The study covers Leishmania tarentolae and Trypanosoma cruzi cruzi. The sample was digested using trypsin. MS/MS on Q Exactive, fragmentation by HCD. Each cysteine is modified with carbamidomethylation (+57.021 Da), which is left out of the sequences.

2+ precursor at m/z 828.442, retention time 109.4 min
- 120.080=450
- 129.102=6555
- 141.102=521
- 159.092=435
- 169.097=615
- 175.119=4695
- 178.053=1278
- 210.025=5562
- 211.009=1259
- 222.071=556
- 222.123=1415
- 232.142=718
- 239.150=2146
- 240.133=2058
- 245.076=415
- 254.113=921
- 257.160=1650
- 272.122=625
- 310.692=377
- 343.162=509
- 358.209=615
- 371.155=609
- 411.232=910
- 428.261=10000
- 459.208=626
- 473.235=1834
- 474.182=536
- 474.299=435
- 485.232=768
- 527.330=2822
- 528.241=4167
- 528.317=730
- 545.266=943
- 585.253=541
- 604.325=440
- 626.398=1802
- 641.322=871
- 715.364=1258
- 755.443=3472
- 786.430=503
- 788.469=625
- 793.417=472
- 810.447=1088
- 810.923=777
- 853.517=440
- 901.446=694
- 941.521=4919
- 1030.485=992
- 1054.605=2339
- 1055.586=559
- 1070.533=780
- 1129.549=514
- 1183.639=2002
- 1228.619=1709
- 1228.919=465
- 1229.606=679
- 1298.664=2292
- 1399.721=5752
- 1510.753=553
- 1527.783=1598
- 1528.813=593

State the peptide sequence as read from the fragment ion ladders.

Converting the precursor at m/z 828.442 (2+) to neutral mass gives 1654.869 Da.

y ladder (C-terminus first), start = water + proton (19.018):
y1 175.119: +156.101 = R
y2 232.142: +57.023 = G
y4 428.261: +196.119 = tentatively P + V, order unknown
y5 527.330: +99.069 = V
y6 626.398: +99.068 = V
y7 755.443: +129.045 = E
y8 941.521: +186.078 = W
y9 1054.605: +113.084 = L/I
y10 1183.639: +129.034 = E
y11 1298.664: +115.025 = D
y12 1399.721: +101.057 = T
y13 1527.783: +128.062 = Q
Remainder from the last y ion to MH+: 128.09 = K

Series: b; read from: N-terminus; start: a proton (1.007):
b2 257.160: +256.153 = tentatively K + Q, order unknown
b3 358.209: +101.049 = T
b4 473.235: +115.026 = D
b6 715.364: +242.129 = tentatively E + L/I, or K + N, order unknown
b7 901.446: +186.082 = W
b8 1030.485: +129.039 = E
b9 1129.549: +99.064 = V
b10 1228.619: +99.070 = V

From these steps alone: KQTDELWEVV<gap 196.119>GR. Mass does not tell L from I, so L stands for either.

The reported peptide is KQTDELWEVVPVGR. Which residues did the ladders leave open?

Gap 196.119 -> PV (196.121)
Peptide mass: 1654.868 Da (calculated).

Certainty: near certain, 99%
What each peak is:
mz,ion
175.119,y1
232.142,y2
428.261,y4
527.330,y5
626.398,y6
755.443,y7
941.521,y8
1054.605,y9
1183.639,y10
1298.664,y11
1399.721,y12
1527.783,y13
257.160,b2
358.209,b3
473.235,b4
715.364,b6
901.446,b7
1030.485,b8
1129.549,b9
1228.619,b10
411.232,y4-NH3
641.322,y11-NH3++
1510.753,y13-NH3
239.150,b2-H2O
240.133,b2-NH3
585.253,b5-NH3
245.076,internal DE
459.208,internal TDEL
474.182,internal QTDE
159.092,imm W